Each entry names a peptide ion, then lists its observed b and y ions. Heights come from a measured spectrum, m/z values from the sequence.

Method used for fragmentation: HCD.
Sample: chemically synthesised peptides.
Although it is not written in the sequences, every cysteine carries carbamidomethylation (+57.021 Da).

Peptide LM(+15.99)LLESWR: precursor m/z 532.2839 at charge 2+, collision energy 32
175.119 [0.06][y_1] 261.127 [0.40][b_2] 361.198 [0.03][y_2] 374.211 [0.16][b_3] 448.230 [0.16][y_3] 475.742 [0.04][y_7²⁺] 577.273 [0.30][y_4] 690.357 [0.44][y_5] 803.441 [1.00][y_6] 950.476 [0.08][y_7]

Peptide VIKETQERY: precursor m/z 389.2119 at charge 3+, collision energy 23
182.081 [0.01][y_1] 213.160 [0.05][b_2] 338.182 [0.02][y_2] 467.225 [0.11][y_3] 477.238 [1.00][y_7²⁺] 492.777 [0.01][b_8²⁺] 533.780 [0.97][y_8²⁺] 595.283 [0.03][y_4] 696.331 [0.04][y_5] 825.374 [0.12][y_6]

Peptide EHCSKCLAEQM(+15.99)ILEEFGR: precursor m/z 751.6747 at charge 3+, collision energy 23
175.119 [0.04][y_1] 232.140 [0.18][y_2] 267.109 [0.43][b_2] 379.209 [0.21][y_3] 427.139 [0.11][b_3] 493.713 [0.11][b_8²⁺] 505.752 [0.04][y_8²⁺] 508.251 [0.25][y_4] 558.234 [0.18][b_9²⁺] 569.782 [0.18][y_9²⁺]
622.263 [0.21][b_10²⁺] 634.303 [0.07][y_10²⁺] 637.294 [0.71][y_5] 669.822 [0.11][y_11²⁺] 695.781 [0.54][b_11²⁺] 750.378 [1.00][y_6] 808.865 [0.29][b_13²⁺] 863.462 [0.54][y_7] 873.386 [0.18][b_14²⁺] 913.942 [0.18][y_15²⁺]
937.908 [0.07][b_15²⁺] 986.418 [0.11][b_8] 993.958 [0.64][y_16²⁺] 1010.498 [0.21][y_8] 1115.461 [0.11][b_9] 1138.556 [0.14][y_9] 1267.599 [0.04][y_10]

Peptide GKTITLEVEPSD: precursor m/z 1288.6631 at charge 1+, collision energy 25
318.130 [0.05][y_3] 400.255 [0.02][b_4] 501.303 [0.04][b_5] 614.387 [0.13][b_6] 743.430 [0.17][b_7] 842.498 [0.39][b_8] 971.541 [1.00][b_9] 1068.594 [0.03][b_10] 1155.626 [0.06][b_11]

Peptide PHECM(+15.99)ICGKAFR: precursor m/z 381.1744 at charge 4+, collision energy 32
175.119 [0.39][y_1] 197.116 [0.02][y_3²⁺] 235.119 [1.00][b_2] 261.163 [0.05][y_4²⁺] 262.600 [0.09][b_4²⁺] 289.674 [0.13][y_5²⁺] 322.187 [0.39][y_2] 364.162 [0.19][b_3] 369.689 [0.96][y_6²⁺] 393.224 [0.88][y_3]
426.231 [0.18][y_7²⁺] 499.749 [0.03][y_8²⁺] 521.319 [0.15][y_4] 524.192 [0.22][b_4] 578.341 [0.70][y_5] 671.228 [0.05][b_5] 738.372 [0.39][y_6] 851.456 [0.05][y_7]

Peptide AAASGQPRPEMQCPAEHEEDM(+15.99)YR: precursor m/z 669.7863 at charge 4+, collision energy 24
143.081 [0.35][b_2] 214.119 [0.08][b_3] 301.151 [0.04][b_4] 485.218 [0.01][y_3] 486.231 [0.03][b_6] 498.198 [0.02][y_7²⁺] 646.764 [0.04][y_10²⁺] 726.780 [0.01][y_11²⁺] 730.972 [0.35][y_17³⁺] 731.309 [0.41][b_20³⁺]
739.385 [0.01][b_8] 773.658 [0.05][y_18³⁺] 792.665 [0.34][y_19³⁺] 821.676 [0.57][y_20³⁺] 845.355 [1.00][y_21³⁺] 858.330 [0.01][y_6] 869.034 [0.09][y_22³⁺] 969.377 [0.02][y_15²⁺] 995.389 [0.01][y_7]

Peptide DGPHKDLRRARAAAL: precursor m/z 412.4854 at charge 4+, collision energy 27
295.523 [0.11][y_8³⁺] 333.217 [1.00][y_9³⁺] 414.258 [0.02][y_11³⁺] 459.944 [0.05][y_12³⁺] 492.295 [0.09][y_13³⁺] 505.947 [0.02][b_14³⁺] 511.302 [0.03][y_14³⁺] 535.262 [0.06][b_5] 650.289 [0.10][b_6]

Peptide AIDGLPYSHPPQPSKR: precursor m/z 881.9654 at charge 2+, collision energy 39
175.119 [0.30][y_1] 185.128 [0.12][b_2] 300.155 [0.04][b_3] 357.177 [0.20][b_4] 470.261 [0.08][b_5] 487.299 [0.16][y_4] 712.410 [0.23][y_6] 809.463 [1.00][y_7] 817.409 [0.15][b_8] 946.522 [0.12][y_8]
1033.554 [0.10][y_9] 1196.617 [0.07][y_10] 1276.632 [0.04][b_12] 1293.670 [0.42][y_11] 1463.775 [0.04][y_13]

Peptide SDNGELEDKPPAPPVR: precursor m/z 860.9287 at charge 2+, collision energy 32
175.119 [0.07][y_1] 203.066 [0.02][b_2] 317.109 [0.03][b_3] 371.240 [0.02][y_3] 374.131 [0.06][b_4] 431.269 [0.02][y_8²⁺] 468.293 [0.33][y_4] 503.173 [0.10][b_5] 539.330 [0.03][y_5] 543.241 [0.01][b_10²⁺]
609.846 [0.03][y_11²⁺] 616.257 [0.04][b_6] 636.383 [0.13][y_6] 702.878 [0.04][y_13²⁺] 733.436 [1.00][y_7] 745.300 [0.05][b_7] 759.899 [0.10][y_14²⁺] 976.557 [0.15][y_9] 988.422 [0.02][b_9] 1085.475 [0.03][b_10]
1105.600 [0.19][y_10] 1218.684 [0.13][y_11] 1253.564 [0.05][b_12] 1347.727 [0.03][y_12] 1404.748 [0.02][y_13]

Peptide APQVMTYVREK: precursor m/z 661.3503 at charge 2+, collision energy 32
147.113 [0.05][y_1] 169.097 [0.15][b_2] 276.155 [0.01][y_2] 297.156 [0.24][b_3] 396.224 [0.23][b_4] 432.257 [0.10][y_3] 463.742 [0.03][y_7²⁺] 527.265 [0.06][b_5] 531.325 [0.11][y_4] 577.305 [0.09][y_9²⁺]
625.832 [0.68][y_10²⁺] 628.312 [0.01][b_6] 694.388 [0.19][y_5] 795.436 [0.52][y_6] 926.476 [1.00][y_7] 1025.545 [0.71][y_8] 1046.545 [0.02][b_9] 1153.603 [0.37][y_9] 1175.588 [0.02][b_10] 1250.656 [0.02][y_10]

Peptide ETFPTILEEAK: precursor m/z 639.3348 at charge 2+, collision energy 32
231.098 [0.21][b_2] 347.193 [0.22][y_3] 378.166 [0.02][b_3] 450.755 [0.56][y_8²⁺] 476.235 [0.20][y_4] 524.290 [0.13][y_9²⁺] 589.319 [0.32][y_5] 702.403 [0.22][y_6] 803.451 [0.27][y_7] 900.504 [1.00][y_8]
1047.572 [0.15][y_9]

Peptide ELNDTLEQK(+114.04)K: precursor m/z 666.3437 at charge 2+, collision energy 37
147.113 [0.21][y_1] 243.134 [0.31][b_2] 357.177 [0.04][b_3] 380.222 [0.01][y_5²⁺] 389.251 [1.00][y_2] 430.745 [0.01][y_6²⁺] 472.204 [0.03][b_4] 488.259 [0.03][y_7²⁺] 517.309 [0.40][y_3] 573.251 [0.10][b_5]
646.352 [0.70][y_4] 759.436 [0.60][y_5] 860.484 [0.43][y_6] 943.437 [0.04][b_8] 975.511 [0.34][y_7] 1089.553 [0.30][y_8]

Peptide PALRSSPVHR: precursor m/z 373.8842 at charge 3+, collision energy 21
169.097 [0.04][b_2] 175.119 [0.09][y_1] 254.653 [0.08][y_4²⁺] 263.161 [0.01][b_5²⁺] 306.677 [0.09][b_6²⁺] 312.178 [0.09][y_2] 355.203 [0.06][b_7²⁺] 404.737 [0.02][b_8²⁺] 411.246 [0.04][y_3] 419.736 [0.02][y_7²⁺]
473.267 [0.03][b_9²⁺] 476.278 [0.41][y_8²⁺] 508.299 [0.08][y_4] 511.796 [1.00][y_9²⁺] 595.331 [0.01][y_5] 612.346 [0.06][b_6] 808.468 [0.04][b_8]

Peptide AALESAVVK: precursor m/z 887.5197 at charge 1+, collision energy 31
246.181 [0.17][y_2] 345.250 [0.39][y_3] 385.208 [0.21][b_4] 416.287 [0.41][y_4] 503.319 [0.51][y_5] 543.277 [1.00][b_6] 642.346 [0.74][b_7] 741.414 [0.19][b_8]